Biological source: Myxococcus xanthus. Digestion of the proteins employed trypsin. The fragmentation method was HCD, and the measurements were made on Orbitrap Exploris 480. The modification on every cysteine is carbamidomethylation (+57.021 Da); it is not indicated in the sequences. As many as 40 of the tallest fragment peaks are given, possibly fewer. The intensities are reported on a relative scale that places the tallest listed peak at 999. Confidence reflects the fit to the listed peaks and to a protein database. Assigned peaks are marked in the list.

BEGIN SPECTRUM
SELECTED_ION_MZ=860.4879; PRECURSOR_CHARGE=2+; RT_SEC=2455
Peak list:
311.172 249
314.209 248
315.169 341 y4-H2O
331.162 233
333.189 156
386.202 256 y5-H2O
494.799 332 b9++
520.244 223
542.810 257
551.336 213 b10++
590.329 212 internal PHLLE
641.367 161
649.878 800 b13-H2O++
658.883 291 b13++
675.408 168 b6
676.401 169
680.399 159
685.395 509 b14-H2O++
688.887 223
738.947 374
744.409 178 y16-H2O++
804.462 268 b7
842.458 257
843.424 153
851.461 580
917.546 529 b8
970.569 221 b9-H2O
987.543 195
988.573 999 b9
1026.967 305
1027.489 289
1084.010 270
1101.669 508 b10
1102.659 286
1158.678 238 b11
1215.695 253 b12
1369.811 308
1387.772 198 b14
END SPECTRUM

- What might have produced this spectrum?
  TLPHLLELALGGTAVGTG, confident, 99%

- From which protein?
  Fumarate hydratase class II (fumC, P95331), residues 220 to 237.